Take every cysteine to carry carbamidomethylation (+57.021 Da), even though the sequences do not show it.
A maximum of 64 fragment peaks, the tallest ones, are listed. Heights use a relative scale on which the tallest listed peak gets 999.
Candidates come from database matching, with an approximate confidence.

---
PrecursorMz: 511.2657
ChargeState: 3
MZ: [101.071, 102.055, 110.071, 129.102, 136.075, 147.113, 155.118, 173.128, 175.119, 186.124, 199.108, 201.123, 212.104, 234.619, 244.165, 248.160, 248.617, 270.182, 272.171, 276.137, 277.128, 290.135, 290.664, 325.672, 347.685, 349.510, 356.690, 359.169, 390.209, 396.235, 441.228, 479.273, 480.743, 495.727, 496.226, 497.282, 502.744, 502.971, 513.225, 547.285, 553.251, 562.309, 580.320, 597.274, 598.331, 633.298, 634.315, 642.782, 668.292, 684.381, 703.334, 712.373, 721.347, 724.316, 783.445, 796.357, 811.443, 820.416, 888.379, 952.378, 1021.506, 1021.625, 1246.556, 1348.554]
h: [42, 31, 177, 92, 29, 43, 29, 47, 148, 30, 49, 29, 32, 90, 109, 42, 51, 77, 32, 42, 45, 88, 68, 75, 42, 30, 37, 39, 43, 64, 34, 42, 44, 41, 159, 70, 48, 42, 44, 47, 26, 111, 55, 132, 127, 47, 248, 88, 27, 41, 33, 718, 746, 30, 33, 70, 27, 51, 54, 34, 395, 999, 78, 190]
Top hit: RPAATTNVSSNNATK
Assignment confidence: 0.99
Mods: none; Bond coverage: 9 of 14; Order not shown by the fragments: R1-A4, N11-A13
Peaks accounted for: 147.113 [y1], 248.160 [y2], 547.285 [y5], 634.315 [y6], 721.347 [y7], 820.416 [y8], 396.235 [b4], 497.282 [b5], 598.331 [b6], 712.373 [b7], 356.690 [b7++], 811.443 [b8], 129.102 [y1-H2O], 703.334 [y7-H2O], 479.273 [b5-H2O], 580.320 [b6-H2O], 290.664 [b6-H2O++], 347.685 [b7-H2O++], 441.228 [b9-NH3++], 684.381 [a7], 783.445 [a8]

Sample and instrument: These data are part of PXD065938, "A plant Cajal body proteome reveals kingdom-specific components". The specimen is from Nicotiana benthamiana. The sample: material: leaf nuclear fractions and isolated Cajal bodies; extract: fluorescence-activated sorted nuclei and particles, crosslink reversed; method: label-free, Orbitrap Exploris 480, top20 HCD; pooled peak list. Proteins were cut into peptides with trypsin. Fragment m/z values are singly charged equivalents where a charge could be assigned, and as recorded otherwise.